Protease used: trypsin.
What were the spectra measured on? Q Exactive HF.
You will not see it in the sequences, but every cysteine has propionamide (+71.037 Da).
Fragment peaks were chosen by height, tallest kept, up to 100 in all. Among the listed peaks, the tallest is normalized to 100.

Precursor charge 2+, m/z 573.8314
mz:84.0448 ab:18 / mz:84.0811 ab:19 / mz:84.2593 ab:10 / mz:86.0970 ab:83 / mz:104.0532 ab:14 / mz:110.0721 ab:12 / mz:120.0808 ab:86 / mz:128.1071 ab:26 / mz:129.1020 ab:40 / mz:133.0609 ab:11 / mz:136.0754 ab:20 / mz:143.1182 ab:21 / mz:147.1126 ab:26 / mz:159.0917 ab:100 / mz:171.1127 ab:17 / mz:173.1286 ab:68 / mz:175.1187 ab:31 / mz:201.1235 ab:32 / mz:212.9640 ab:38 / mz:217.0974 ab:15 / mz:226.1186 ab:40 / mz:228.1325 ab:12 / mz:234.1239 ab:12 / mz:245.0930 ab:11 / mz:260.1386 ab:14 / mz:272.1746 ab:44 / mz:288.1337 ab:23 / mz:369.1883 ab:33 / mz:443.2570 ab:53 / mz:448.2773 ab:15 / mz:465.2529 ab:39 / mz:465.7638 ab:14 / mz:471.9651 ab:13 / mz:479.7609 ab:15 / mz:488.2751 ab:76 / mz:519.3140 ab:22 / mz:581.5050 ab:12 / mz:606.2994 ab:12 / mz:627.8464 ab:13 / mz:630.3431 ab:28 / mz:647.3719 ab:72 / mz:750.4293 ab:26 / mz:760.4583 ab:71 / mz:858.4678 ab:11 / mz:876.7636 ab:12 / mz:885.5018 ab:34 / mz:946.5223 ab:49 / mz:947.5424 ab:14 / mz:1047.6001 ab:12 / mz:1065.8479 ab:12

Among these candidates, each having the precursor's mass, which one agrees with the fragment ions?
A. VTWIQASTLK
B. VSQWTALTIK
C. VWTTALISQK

Answer: A
Per candidate, the matched b and y ions number 6 for A, 2 for B and 3 for C.

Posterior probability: 99%
Fragment assignments:
* 147.11 = y1
* 448.28 = y4
* 519.31 = y5
* 647.37 = y6
* 760.46 = y7
* 201.12 = b2
* 129.10 = y1-H2O
* 630.34 = y6-NH3
* 465.25 = y8-NH3++
* 369.19 = b3-H2O
* 173.13 = a2
* 260.14 = int(TW-CO)
* 288.13 = int(TW)
* 84.04 = Q-NH3 immonium
* 84.08 = K-NH3 immonium
* 86.10 = L/I immonium
* 159.09 = W immonium